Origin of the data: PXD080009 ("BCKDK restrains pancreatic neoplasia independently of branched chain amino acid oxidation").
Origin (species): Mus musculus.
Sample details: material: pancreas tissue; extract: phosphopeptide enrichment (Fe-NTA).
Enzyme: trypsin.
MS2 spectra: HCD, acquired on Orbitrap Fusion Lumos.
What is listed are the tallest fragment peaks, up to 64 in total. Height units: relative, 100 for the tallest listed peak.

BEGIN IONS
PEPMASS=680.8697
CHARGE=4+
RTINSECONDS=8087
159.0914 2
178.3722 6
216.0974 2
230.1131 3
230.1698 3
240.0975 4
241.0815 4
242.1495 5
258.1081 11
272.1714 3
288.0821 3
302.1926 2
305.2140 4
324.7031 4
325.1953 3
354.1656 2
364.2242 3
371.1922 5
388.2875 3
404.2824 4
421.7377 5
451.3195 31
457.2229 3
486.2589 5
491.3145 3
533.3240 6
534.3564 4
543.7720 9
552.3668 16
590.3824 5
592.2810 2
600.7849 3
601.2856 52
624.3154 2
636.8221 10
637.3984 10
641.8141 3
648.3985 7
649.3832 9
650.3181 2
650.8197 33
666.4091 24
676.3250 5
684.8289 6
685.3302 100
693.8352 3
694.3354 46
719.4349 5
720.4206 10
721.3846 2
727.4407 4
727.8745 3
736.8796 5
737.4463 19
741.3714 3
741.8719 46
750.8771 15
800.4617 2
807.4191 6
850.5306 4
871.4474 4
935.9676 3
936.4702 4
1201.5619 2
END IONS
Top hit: (tmtpro)-VSVHDEDDVSLIQELANTK(tmtpro)
Est. probability: 99%
Runners-up: none
PTMs: a TMTpro tag on the N-terminus and a TMTpro tag on K19; Chemical formula: C105[13C]14H196N26[15N]4O41; Calculated mass: 2719.4525 Da; Matched intensity: 85%; Bonds covered: 18 of 18; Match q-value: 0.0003; Residues the ladder does not order: none
Assignments:
b_10-H2O++	685.3302
b_8++	601.2856
b_11-H2O++	741.8719
b_10++	694.3354
b_9++	650.8197
y_1	451.3195
y_3	666.4091
y_4	737.4463
y_2	552.3668
b_11++	750.8771
internal-QE	258.1081
y_4-NH3	720.4206
b_7++	543.7720
y_3-NH3	649.3832
y_3-H2O	648.3985
b_12++	807.4191
b_3	590.3824
b_6++	486.2589
b_5++	421.7377
y_4-H2O	719.4349
internal-IQ	242.1495
internal-IQE	371.1922
b_1	404.2824
b_4	727.4407
b_13++	871.4474
intact tag	305.2140
y_3-H2O++	324.7031
y_2-H2O	534.3564
internal-QE-H2O	240.0975
y_5	850.5306
b_14++ 13C	936.4702
b_9-H2O++	641.8141
internal-QE-CO	230.1131
y_3-NH3++	325.1953
b_4++	364.2242
b_14++	935.9676
b_2	491.3145
b_8-H2O++	592.2810
internal-NT	216.0974
b_8	1201.5619